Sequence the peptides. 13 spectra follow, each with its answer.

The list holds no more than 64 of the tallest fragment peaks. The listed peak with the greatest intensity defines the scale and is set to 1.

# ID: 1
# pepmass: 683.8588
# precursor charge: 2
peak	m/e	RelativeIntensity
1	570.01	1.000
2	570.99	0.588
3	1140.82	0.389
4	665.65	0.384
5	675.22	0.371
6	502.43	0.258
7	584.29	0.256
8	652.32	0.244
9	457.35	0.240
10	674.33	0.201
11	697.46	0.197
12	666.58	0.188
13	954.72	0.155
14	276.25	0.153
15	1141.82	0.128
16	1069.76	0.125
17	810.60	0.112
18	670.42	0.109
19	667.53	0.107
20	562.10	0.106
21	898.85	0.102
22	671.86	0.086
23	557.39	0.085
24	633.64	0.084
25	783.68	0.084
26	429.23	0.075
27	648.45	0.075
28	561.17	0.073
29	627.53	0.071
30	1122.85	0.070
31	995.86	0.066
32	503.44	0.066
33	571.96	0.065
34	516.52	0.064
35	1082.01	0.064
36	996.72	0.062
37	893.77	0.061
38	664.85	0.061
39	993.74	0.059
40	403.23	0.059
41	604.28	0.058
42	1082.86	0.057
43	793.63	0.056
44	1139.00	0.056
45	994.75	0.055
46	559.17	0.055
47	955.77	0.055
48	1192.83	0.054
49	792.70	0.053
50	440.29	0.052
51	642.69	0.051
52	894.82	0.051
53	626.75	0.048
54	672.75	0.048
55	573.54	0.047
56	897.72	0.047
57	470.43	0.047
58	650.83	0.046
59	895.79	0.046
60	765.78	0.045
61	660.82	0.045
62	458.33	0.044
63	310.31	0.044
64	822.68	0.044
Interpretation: LIADGSLLDFM[Oxidation]R, probability 0.99
Cleavages seen: 10 of 11
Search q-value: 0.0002
What each peak is: 584.29 (y4+), 697.46 (y5+), 810.60 (y6+), 897.72 (y7+), 954.72 (y8+), 1069.76 (y9+), 1140.82 (y10+), 627.53 (y11++), 470.43 (b5+), 557.39 (b6+), 670.42 (b7+), 783.68 (b8+), 898.85 (b9+), 1192.83 (b11+), 792.70 (y6-H2O+), 793.63 (y6-NH3+), 1122.85 (y10-H2O+), 562.10 (y10-H2O++), 675.22 (p-H2O++), 955.77 (y8+ iso1), 1141.82 (y10+ iso1)

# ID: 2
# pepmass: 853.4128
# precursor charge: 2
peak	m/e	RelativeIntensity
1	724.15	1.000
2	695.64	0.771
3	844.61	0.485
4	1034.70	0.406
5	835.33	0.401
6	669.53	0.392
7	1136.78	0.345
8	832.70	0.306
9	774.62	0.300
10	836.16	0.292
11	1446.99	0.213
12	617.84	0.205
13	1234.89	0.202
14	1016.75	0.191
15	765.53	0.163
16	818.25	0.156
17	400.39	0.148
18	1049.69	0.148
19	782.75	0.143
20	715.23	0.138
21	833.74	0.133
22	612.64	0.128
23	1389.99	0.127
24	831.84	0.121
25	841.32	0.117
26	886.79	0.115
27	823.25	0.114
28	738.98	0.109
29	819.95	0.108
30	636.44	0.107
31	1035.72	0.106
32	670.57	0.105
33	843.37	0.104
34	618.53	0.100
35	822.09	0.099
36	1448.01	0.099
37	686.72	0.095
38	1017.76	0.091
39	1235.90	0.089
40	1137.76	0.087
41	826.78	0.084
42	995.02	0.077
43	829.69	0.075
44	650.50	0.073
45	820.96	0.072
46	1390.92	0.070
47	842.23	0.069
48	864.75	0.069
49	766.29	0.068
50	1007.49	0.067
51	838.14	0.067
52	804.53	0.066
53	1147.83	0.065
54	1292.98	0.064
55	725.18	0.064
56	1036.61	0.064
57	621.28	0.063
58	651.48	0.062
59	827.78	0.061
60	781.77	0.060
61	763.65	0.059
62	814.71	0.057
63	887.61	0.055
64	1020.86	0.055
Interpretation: AASSPGVSGQTIQESMR, probability 0.99
Cleavages seen: 11 of 16
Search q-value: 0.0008
What each peak is: 650.50 (y5+), 763.65 (y6+), 864.75 (y7+), 1049.69 (y9+), 1136.78 (y10+), 618.53 (y11++), 1292.98 (y12+), 1389.99 (y13+), 695.64 (y13++), 738.98 (y14++), 782.75 (y15++), 818.25 (y16++), 814.71 (a10+), 844.61 (p-H2O++), 1137.76 (y10+ iso1), 1390.92 (y13+ iso1)

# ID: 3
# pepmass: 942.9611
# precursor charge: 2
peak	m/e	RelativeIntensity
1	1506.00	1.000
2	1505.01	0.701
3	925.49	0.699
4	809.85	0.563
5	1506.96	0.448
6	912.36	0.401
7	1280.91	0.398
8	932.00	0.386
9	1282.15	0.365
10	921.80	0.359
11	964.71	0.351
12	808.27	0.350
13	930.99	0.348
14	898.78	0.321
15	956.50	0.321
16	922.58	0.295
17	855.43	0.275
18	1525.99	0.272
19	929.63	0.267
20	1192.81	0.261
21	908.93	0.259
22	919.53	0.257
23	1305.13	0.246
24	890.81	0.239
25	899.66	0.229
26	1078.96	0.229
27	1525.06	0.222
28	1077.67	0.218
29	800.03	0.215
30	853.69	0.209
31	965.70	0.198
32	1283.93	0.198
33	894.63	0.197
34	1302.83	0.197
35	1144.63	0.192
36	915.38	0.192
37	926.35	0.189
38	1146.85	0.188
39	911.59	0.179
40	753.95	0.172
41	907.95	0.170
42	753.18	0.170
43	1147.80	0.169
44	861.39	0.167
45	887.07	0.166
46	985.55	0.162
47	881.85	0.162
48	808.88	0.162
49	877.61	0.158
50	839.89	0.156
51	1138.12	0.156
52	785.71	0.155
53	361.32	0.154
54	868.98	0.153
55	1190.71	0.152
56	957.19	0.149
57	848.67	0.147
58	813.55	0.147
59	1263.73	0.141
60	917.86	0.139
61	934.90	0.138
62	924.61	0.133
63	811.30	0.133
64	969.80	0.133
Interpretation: APVLPTNDLPEDFDWR, probability 0.90
Cleavages seen: 6 of 15
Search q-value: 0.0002
What each peak is: 361.32 (y2+), 964.71 (y7+), 1077.67 (y8+), 1192.81 (y9+), 1505.01 (y12+), 753.18 (y12++), 809.85 (y13++), 921.80 (b9+), 1525.06 (b14+), 965.70 (y7+ iso1)

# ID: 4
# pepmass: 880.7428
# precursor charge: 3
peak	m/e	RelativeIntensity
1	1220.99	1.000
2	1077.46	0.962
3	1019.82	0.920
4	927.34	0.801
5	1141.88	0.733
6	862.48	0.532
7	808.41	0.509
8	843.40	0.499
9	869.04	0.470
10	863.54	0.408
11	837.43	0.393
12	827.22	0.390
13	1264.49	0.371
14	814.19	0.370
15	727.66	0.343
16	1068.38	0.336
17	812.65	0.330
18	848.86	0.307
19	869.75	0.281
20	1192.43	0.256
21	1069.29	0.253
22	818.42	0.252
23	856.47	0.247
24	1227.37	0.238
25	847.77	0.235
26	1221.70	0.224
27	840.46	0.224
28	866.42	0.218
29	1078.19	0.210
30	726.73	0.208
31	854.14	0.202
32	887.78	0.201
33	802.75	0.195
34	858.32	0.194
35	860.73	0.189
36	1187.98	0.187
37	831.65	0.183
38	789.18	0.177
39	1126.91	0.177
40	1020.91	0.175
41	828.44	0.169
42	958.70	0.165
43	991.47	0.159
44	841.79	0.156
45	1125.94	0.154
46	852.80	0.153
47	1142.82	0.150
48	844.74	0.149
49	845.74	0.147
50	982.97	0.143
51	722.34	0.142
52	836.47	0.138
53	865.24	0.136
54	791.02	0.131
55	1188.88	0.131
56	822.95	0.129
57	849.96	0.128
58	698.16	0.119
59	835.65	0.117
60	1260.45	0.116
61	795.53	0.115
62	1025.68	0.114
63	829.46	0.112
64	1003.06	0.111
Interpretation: LSGTEDGQTVEEYESKPTDIDQAK, probability 0.90
Cleavages seen: 8 of 23
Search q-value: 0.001
What each peak is: 698.16 (y12++), 827.22 (y14++), 927.34 (y16++), 1019.82 (y18++), 1077.46 (y19++), 1141.88 (y20++), 1220.99 (y22++), 814.19 (y22+++), 1264.49 (y23++), 843.40 (y23+++)

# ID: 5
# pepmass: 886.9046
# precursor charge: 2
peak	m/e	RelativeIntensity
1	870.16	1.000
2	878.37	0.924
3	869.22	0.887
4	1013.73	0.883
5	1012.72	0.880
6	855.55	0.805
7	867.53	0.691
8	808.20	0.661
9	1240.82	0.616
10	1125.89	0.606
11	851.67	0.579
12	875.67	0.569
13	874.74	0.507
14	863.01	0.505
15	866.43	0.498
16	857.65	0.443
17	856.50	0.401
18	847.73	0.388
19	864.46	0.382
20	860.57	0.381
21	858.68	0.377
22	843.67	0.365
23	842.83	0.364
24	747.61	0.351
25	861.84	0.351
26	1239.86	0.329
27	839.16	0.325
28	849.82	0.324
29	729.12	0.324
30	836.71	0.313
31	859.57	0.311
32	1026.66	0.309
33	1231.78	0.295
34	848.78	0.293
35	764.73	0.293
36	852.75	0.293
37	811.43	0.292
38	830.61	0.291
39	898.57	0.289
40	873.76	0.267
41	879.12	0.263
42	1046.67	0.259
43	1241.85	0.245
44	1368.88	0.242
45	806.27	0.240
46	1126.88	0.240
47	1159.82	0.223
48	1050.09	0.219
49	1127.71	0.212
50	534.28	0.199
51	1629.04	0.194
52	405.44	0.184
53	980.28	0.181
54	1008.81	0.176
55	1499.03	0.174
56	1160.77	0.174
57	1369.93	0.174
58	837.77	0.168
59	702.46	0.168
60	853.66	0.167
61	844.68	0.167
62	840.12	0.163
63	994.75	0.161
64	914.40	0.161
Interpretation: ASSASEDIHQNVEEEK, probability 0.99
Cleavages seen: 11 of 15
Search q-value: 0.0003
What each peak is: 405.44 (y3+), 747.61 (y6+), 875.67 (y7+), 1012.72 (y8+), 1125.89 (y9+), 1240.82 (y10+), 729.12 (y12++), 764.73 (y13++), 808.20 (y14++), 851.67 (y15++), 898.57 (b9+), 1026.66 (b10+), 1239.86 (b12+), 1368.88 (b13+), 994.75 (y8-H2O+), 878.37 (p-H2O++), 1126.88 (y9+ iso1), 1241.85 (y10+ iso1)

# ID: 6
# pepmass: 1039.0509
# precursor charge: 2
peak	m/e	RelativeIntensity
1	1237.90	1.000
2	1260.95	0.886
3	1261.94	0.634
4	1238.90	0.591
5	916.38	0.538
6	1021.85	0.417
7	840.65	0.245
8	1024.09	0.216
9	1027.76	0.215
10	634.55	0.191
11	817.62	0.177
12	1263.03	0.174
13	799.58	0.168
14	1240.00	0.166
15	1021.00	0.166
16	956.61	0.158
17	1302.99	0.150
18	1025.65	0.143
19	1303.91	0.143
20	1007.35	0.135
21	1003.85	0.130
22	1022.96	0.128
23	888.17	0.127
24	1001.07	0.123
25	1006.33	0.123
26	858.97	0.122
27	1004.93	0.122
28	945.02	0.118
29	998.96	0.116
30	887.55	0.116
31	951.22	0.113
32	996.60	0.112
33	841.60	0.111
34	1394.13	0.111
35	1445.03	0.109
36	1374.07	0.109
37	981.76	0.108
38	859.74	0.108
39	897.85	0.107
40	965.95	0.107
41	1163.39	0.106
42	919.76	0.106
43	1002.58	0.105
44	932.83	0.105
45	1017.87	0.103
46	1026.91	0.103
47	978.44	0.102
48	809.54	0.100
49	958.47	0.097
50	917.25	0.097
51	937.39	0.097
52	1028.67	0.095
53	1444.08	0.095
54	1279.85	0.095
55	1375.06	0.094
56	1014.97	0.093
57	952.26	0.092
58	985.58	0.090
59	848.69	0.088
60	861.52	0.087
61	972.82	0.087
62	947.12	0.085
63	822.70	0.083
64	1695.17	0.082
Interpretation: FVGPSTDIPLSDLTPVAYGK, probability 0.90
Cleavages seen: 7 of 19
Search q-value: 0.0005
What each peak is: 634.55 (y6+), 848.69 (y8+), 1260.95 (y12+), 1374.07 (y13+), 916.38 (y18++), 965.95 (y19++), 817.62 (b8+), 1027.76 (b10+), 1444.08 (b14+), 799.58 (b8-H2O+), 1028.67 (b10+ iso1), 1261.94 (y12+ iso1), 1375.06 (y13+ iso1)

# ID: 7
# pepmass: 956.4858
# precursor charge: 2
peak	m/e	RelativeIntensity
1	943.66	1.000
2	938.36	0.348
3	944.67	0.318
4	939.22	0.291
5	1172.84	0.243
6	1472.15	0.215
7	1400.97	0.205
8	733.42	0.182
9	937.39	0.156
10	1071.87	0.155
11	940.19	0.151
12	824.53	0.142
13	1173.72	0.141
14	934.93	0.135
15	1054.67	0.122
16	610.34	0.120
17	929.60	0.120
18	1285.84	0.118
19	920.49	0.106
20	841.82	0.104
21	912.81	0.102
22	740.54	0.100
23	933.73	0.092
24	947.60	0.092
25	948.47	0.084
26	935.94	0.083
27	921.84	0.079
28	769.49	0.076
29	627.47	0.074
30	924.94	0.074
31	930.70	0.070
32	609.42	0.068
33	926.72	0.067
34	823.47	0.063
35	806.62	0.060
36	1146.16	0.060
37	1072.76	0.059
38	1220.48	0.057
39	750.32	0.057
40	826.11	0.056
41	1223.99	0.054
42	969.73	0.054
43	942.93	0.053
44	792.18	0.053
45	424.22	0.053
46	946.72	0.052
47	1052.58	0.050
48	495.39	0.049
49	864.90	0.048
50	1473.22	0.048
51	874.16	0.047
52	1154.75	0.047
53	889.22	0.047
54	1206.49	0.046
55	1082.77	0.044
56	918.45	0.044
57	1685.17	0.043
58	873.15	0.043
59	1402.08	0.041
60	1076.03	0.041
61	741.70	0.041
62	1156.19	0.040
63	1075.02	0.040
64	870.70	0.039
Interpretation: QVNVADLTQPIDEDNIK, probability 0.99
Cleavages seen: 8 of 16
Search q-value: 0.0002
What each peak is: 733.42 (y6+), 943.66 (y8+), 1071.87 (y9+), 1172.84 (y10+), 1285.84 (y11+), 1400.97 (y12+), 1472.15 (y13+), 1685.17 (y15+), 627.47 (b6+), 740.54 (b7+), 841.82 (b8+), 969.73 (b9+), 926.72 (y8-NH3+), 1054.67 (y9-NH3+), 1154.75 (y10-H2O+), 495.39 (b5-NH3+), 609.42 (b6-H2O+), 610.34 (b6-NH3+), 824.53 (b8-NH3+), 947.60 (p-H2O++), 741.70 (b7+ iso1), 944.67 (y8+ iso1), 1072.76 (y9+ iso1), 1173.72 (y10+ iso1), 1402.08 (y12+ iso1), 1473.22 (y13+ iso1)

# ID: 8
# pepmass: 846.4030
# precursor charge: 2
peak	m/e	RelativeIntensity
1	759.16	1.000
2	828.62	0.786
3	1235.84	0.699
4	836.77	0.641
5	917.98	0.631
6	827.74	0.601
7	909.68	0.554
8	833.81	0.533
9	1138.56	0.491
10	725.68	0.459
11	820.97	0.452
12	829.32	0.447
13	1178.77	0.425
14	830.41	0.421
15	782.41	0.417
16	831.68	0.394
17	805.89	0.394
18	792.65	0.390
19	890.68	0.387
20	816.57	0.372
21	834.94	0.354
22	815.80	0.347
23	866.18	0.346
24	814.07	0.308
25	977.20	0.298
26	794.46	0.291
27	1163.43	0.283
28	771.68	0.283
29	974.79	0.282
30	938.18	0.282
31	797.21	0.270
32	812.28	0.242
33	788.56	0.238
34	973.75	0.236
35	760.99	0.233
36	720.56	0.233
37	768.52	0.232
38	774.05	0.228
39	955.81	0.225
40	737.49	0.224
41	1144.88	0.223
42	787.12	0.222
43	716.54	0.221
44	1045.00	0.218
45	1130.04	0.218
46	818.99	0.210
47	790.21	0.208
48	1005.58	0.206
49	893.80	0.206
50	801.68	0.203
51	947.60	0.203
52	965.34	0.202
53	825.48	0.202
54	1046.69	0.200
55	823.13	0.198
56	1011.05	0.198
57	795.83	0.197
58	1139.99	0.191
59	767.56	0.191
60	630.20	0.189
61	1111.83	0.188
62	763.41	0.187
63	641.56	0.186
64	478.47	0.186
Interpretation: LEDVGGFDAFYAM[Oxidation]LK, probability 0.90
Cleavages seen: 8 of 14
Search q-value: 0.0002
What each peak is: 478.47 (y4+), 641.56 (y5+), 788.56 (y6+), 974.79 (y8+), 1178.77 (y10+), 1235.84 (y11+), 725.68 (y13++), 790.21 (y14++)

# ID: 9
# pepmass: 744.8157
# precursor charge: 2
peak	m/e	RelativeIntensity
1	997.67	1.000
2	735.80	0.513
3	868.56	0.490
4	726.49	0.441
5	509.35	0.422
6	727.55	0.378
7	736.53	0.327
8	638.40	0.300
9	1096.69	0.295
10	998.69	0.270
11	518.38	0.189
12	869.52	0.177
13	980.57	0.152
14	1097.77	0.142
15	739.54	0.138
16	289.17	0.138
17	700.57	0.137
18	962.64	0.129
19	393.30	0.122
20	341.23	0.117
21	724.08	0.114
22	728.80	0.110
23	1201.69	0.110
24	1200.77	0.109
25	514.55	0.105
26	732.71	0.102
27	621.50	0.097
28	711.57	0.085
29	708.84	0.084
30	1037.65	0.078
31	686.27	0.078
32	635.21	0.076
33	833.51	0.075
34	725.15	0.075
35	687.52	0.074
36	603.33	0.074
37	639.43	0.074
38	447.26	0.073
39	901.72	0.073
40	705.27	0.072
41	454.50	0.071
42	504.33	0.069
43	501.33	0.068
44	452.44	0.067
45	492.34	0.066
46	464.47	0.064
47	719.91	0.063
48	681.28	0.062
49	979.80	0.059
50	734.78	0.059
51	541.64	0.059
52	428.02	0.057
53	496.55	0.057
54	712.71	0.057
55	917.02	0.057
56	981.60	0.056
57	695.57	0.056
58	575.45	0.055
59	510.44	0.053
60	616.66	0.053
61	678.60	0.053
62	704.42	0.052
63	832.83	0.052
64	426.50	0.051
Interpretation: YGGDVEETEGYGGR, probability 0.99
Cleavages seen: 8 of 13
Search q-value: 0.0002
What each peak is: 452.44 (y4+), 509.35 (y5+), 638.40 (y6+), 739.54 (y7+), 868.56 (y8+), 997.67 (y9+), 1096.69 (y10+), 393.30 (b4+), 621.50 (b6+), 980.57 (b9+), 1037.65 (b10+), 1200.77 (b11+), 603.33 (b6-H2O+), 833.51 (b8-H2O+), 962.64 (b9-H2O+), 464.47 (a5+), 735.80 (p-H2O++), 510.44 (y5+ iso1), 639.43 (y6+ iso1), 869.52 (y8+ iso1), 981.60 (b9+ iso1), 998.69 (y9+ iso1), 1097.77 (y10+ iso1)

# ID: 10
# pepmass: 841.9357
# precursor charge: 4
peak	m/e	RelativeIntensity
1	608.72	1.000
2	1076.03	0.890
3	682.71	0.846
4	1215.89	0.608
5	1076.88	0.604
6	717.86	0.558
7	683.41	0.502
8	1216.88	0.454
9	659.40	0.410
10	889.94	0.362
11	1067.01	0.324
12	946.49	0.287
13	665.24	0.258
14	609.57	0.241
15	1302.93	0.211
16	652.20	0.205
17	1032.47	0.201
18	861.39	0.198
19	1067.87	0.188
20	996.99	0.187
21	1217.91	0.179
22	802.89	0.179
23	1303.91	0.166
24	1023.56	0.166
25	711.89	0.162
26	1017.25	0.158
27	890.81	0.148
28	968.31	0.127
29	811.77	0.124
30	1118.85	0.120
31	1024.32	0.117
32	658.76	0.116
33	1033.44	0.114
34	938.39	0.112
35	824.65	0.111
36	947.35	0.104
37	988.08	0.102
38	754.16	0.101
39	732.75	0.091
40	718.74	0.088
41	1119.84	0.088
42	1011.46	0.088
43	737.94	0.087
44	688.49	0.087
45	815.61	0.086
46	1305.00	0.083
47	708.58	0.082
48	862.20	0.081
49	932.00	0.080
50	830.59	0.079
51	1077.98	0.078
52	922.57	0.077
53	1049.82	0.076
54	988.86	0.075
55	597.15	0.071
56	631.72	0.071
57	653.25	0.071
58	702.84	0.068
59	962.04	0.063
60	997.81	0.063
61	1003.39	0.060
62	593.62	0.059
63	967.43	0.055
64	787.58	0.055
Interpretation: VEVHYVHDNVGITSAVGLTASPPVDVTAAFGNK, probability 0.90
Cleavages seen: 7 of 32
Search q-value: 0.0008
What each peak is: 922.57 (y9+), 1215.89 (y12+), 737.94 (y15++), 861.39 (b16++), 889.94 (b17++), 996.99 (b19++), 1032.47 (b20++), 1076.03 (b21++), 1003.39 (y10-H2O+), 1216.88 (y12+ iso1)

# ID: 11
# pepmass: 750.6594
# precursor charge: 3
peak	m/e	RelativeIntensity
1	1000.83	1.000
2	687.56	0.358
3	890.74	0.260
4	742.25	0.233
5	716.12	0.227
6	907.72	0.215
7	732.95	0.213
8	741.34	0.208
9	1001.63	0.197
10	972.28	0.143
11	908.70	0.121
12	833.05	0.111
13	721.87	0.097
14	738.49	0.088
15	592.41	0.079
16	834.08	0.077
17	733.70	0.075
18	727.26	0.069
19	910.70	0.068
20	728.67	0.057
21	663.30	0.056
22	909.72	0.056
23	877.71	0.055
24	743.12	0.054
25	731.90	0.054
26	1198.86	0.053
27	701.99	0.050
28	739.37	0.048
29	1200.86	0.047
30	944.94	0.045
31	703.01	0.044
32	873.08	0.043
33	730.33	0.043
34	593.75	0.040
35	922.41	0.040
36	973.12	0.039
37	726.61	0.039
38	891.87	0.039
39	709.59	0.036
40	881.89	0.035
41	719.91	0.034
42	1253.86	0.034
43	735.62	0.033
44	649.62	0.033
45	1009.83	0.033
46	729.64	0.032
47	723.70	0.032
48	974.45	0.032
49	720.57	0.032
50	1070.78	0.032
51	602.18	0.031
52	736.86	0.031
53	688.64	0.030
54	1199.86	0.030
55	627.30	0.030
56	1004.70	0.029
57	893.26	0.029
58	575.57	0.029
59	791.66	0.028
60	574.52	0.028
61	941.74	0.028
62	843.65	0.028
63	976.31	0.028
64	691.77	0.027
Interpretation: SYGYDYQPGDGDELHSAFTK, probability 0.90
Cleavages seen: 7 of 19
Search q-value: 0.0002
What each peak is: 687.56 (y13++), 833.05 (y15++), 890.74 (y16++), 972.28 (y17++), 1000.83 (y18++), 721.87 (y19+++), 974.45 (b8+), 742.25 (y14-H2O++)

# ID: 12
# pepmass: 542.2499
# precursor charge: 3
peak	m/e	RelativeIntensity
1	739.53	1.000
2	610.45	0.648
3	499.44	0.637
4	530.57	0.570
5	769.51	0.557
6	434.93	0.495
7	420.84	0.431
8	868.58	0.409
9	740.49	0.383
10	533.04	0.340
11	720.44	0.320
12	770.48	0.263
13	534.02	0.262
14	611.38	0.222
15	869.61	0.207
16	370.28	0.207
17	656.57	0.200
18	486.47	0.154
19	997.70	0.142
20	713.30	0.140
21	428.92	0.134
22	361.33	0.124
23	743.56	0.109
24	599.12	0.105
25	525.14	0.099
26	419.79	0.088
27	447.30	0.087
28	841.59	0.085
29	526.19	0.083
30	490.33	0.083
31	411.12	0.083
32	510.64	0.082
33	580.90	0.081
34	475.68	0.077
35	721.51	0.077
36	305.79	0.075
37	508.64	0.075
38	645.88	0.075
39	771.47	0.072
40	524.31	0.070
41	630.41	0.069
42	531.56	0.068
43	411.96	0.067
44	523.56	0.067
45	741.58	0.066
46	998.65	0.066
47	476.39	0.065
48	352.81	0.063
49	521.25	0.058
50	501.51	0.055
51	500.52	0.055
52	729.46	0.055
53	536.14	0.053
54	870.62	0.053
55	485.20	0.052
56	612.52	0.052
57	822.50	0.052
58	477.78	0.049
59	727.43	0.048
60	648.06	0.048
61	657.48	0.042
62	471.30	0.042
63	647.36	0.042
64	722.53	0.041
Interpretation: EALDKDDVEYNGEK, probability 0.99
Cleavages seen: 7 of 13
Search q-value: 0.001
What each peak is: 447.30 (y4+), 610.45 (y5+), 739.53 (y6+), 370.28 (y6++), 419.79 (y7++), 599.12 (y10++), 656.57 (y11++), 713.30 (y12++), 508.64 (b9++), 434.93 (b8-H2O++), 580.90 (b10-H2O++), 499.44 (y13+++ or b9-H2O++), 611.38 (y5+ iso1), 740.49 (y6+ iso1)

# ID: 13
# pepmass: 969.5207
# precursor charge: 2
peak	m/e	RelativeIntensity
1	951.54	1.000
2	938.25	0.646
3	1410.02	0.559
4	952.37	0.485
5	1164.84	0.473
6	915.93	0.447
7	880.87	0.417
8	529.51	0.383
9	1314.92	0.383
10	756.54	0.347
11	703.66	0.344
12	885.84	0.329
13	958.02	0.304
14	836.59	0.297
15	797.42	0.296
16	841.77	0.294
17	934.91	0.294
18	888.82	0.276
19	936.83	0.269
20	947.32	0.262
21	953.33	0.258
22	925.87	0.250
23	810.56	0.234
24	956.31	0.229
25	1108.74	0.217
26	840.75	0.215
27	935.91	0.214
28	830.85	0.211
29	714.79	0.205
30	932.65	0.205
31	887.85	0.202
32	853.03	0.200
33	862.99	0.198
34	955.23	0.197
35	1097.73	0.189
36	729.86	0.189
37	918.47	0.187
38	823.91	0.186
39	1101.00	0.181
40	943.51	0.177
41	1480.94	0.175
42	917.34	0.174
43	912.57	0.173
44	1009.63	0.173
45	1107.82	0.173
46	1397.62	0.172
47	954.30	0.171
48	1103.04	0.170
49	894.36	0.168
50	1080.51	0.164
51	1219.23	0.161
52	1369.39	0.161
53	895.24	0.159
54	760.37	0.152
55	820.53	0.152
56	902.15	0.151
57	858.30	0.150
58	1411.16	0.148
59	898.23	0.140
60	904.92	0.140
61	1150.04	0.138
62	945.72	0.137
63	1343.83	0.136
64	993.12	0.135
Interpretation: GGVTNLGLEQQIQAPGDLK, probability 0.90
Cleavages seen: 1 of 18
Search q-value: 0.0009
What each peak is: 529.51 (y5+), 1410.02 (b14+), 841.77 (y8+ or b9+), 1097.73 (y10+ or b11+), 1411.16 (b14+ iso1)

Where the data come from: Origin (species): Selaginella moellendorffii. Digest: trypsin. Note that the instrument was Orbitrap Fusion Lumos. Fragment masses are of low resolution, good to about 0.5 m/z.